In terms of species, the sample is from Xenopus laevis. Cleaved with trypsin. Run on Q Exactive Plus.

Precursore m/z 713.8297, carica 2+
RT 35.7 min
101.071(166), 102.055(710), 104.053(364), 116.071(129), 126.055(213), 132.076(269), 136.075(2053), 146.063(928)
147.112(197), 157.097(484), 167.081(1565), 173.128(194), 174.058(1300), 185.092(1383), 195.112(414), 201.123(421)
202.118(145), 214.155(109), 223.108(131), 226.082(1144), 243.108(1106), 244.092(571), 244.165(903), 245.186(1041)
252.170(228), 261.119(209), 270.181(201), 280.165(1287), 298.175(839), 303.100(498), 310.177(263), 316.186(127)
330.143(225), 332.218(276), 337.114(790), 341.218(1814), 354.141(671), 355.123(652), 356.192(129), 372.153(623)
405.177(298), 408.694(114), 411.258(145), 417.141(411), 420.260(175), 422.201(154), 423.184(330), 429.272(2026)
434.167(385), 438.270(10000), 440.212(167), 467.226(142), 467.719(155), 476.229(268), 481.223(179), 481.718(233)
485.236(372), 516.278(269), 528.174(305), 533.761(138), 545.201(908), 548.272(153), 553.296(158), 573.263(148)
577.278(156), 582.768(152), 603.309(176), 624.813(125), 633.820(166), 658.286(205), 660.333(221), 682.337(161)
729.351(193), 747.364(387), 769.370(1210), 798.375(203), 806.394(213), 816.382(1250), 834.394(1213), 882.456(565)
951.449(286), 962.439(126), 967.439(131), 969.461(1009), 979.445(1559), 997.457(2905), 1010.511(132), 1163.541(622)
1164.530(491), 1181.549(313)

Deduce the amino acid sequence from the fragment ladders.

The precursor has m/z 713.8297 and charge 2+, which gives a neutral mass of 1425.645 Da.

y series, read from the C-terminus, starting from water plus a proton (19.018):
y1 147.112: +128.094 = K
y2 244.165: +97.053 = P
y3 341.218: +97.053 = P
y4 438.270: +97.052 = P
y5 553.296: +115.026 = D
y6 682.337: +129.041 = E
y7 769.370: +87.033 = S
y8 882.456: +113.086 = L/I
y9 1010.511: +128.055 = Q
Delta (MH+ - last y): 416.14 = unidentified residues

b-ion series, N-terminus onward, starting at 1.007 (a proton):
b1 174.058: +173.051 = M with the terminal +42.01
b2 303.100: +129.042 = E
b3 417.141: +114.041 = N
b4 545.201: +128.060 = Q
b5 658.286: +113.085 = L/I

Matched peptide: (+42.01)-MENQISEDPPPK. Calculated mass: 1425.645 Da. Telling L from I takes more than these masses.

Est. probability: 99%
Fragment annotation:
438.27,y4
341.22,y3
174.06,b1
769.37,y7
146.06,a1
545.20,b4
244.17,y2
102.06,E immonium
354.14,internal ENQ-H2O
372.15,internal ENQ
882.46,y8
303.10,b2
417.14,b3
485.24,internal ENQI
104.05,M immonium
528.17,b4-NH3
658.29,b5
147.11,y1
420.26,y4-H2O
101.07,Q immonium
682.34,y6
553.30,y5
1010.51,y9
356.19,internal NQI